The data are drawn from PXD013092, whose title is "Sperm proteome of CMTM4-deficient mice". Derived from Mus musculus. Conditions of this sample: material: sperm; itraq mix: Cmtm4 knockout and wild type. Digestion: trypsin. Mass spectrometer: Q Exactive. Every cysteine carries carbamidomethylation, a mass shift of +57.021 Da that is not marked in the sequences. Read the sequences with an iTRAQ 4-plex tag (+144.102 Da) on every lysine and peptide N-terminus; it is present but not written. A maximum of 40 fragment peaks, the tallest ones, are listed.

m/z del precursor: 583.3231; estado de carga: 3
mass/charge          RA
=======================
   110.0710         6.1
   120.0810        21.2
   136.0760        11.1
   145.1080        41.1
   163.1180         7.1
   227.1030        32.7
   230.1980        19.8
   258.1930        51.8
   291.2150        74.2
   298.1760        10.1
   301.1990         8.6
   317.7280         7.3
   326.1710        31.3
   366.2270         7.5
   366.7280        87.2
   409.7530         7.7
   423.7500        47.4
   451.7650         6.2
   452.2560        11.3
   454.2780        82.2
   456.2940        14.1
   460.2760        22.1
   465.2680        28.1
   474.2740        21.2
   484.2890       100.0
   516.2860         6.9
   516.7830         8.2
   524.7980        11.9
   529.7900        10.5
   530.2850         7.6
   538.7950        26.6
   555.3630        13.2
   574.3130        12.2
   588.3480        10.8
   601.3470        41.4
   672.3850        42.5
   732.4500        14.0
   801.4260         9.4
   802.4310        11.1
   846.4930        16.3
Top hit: LKSDNTEAFYK
Reliability: high
Other possibilities: none
Modifications: only the fixed ones
Formula: C71[13C]9H126N17[15N]3O23
Calculated monoisotopic mass: 1746.9518 Da
Error: -2.5 ppm
Intensity explained: 67%
Cleavages seen: 8 of 10
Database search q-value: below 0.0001
From protein: DnaJ homolog subfamily C member 3 (Dnajc3, Q91YW3)
Protein's organism: Mus musculus
Matched peaks:
120.08	imm(F)
136.08	imm(Y)
145.11	intact tag
230.20	a1
258.19	b1
291.22	y1
366.73	b4(2+)
423.75	b5(2+)
454.28	y2
465.27	b6-H2O(2+)
474.27	b6(2+)
529.79	b7-H2O(2+)
530.29	b7-NH3(2+)
538.80	b7(2+)
574.31	b8(2+)
601.35	y3
672.39	y4
732.45	b4
801.43	y5
846.49	b5